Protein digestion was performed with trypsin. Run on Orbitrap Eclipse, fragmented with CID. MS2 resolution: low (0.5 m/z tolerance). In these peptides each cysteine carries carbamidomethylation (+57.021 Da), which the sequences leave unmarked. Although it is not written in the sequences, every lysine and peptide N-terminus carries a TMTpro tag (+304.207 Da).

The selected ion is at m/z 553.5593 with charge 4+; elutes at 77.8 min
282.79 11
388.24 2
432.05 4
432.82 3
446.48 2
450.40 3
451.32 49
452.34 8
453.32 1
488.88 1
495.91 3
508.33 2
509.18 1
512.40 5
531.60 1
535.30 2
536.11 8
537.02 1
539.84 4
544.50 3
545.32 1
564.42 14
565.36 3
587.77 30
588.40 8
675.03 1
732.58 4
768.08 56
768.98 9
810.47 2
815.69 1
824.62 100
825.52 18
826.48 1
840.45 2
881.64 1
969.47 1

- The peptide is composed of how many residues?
  14 amino acid residues.

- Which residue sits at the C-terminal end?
  Lysine [K].

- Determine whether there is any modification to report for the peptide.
  No, there is none to report.

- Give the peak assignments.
  y(1) 451.32 | y(2) 564.42 | y(2)^2+ 282.79 | y(12)^3+ 588.40 | b(10)^2+ 732.58 | b(11)^2+ 768.08 | b(12)^2+ 824.62 | y(7)-H2O^2+ 544.50 | y(1) isotope 452.34 | y(2) isotope 565.36

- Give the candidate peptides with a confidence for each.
  SGYIDEHELDALLK 99%

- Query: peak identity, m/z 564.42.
  The peak at m/z 564.42 is assigned to y(2), which represents the last 2 residues (LK), charge 1+.

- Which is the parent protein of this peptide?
  Calretinin (CALB2, P22676), residues 212 to 225.

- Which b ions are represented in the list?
  b10, b11 and b12.

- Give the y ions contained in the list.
  y1, y2 and y12.